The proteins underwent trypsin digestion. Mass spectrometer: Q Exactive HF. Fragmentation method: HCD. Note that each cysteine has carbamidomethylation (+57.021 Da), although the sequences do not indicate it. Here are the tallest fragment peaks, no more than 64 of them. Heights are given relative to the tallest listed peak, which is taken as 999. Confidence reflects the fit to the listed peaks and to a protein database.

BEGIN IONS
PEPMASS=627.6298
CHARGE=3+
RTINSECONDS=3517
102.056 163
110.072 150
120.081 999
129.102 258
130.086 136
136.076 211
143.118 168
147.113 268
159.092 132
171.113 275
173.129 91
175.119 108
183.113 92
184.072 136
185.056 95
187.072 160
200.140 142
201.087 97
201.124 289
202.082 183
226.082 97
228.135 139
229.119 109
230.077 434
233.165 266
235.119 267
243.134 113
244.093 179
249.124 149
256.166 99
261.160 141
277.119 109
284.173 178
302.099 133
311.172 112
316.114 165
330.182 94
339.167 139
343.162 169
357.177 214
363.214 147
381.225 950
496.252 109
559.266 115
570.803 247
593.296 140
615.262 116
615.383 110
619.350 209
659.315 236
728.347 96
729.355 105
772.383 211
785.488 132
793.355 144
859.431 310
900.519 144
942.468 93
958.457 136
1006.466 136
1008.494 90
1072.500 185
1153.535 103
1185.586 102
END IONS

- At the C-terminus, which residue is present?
  That is lysine (K).

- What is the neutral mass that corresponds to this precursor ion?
  First m/z − 1.00728, then × 3: 1879.868 Da.

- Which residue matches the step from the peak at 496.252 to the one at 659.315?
  The match is tyrosine (Y): gap 163.063, residue mass 163.063.

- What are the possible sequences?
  {"IGEDAELFM[+15.9949]SLYDPHK": "very high, 99%"}

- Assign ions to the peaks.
  102.056: imm(E), 110.072: imm(H), 120.081: imm(F), 129.102: y1-H2O, 130.086: y1-NH3, 136.076: imm(Y), 143.118: a2, 147.113: y1, 171.113: b2, 284.173: y2, 302.099: internal GED, 316.114: internal EDA, 363.214: y3-H2O, 381.225: y3, 496.252: y4, 615.262: b6, 659.315: y5, 728.347: b7, 859.431: y7, 942.468: y8-CH4SO, 958.457: b9-CH4SO, 1006.466: y8, 1153.535: y9

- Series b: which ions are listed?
  b2, b6 and b7.